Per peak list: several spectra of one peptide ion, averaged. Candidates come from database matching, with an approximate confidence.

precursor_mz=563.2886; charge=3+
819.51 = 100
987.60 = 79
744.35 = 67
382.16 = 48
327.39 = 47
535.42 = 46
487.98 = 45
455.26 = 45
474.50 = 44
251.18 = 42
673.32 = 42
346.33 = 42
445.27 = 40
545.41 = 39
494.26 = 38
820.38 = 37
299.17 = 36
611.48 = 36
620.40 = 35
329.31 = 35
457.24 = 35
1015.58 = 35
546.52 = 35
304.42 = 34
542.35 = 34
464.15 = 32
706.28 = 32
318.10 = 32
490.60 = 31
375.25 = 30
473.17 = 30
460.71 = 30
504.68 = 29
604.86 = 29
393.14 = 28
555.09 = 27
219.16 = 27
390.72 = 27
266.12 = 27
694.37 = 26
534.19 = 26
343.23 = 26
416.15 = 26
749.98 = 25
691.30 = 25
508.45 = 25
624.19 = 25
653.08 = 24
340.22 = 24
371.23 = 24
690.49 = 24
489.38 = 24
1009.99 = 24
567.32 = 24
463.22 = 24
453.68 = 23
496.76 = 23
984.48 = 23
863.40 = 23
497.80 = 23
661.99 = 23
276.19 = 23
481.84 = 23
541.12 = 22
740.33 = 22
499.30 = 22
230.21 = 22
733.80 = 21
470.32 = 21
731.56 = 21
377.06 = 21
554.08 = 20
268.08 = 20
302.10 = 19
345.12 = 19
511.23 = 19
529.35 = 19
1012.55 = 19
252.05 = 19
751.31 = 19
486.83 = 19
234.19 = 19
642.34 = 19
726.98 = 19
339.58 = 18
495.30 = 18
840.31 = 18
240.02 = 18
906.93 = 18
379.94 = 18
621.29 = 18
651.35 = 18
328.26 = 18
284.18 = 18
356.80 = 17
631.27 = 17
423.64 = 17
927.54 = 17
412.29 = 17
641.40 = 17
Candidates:
1) AFYYQPVLC[Carbamidomethyl]TVQAK (prob. 99%)
Modifications: carbamidomethylation on C9
Theoretical neutral mass: 1686.8440 Da
Protein match: PEP-dependent dihydroxyacetone kinase, phosphoryl donor subunit DhaM (dhaM, P37349)
Location: 260-273
Species: Escherichia coli
Stretches of unproven order: A1-F2, P6-V7, C9-T10, Q12-K14
Peak labels: 346.33 y3; 445.27 y4; 706.28 y6; 819.51 y7; 1015.58 y9; 508.45 y9(2+); 219.16 b2; 382.16 b3; 545.41 b4; 673.32 b5; 820.38 y7 isotope

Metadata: Material from Escherichia coli was analysed. Fragmentation type: HCD. Fragments were measured at unit resolution, so match them within 0.5 m/z.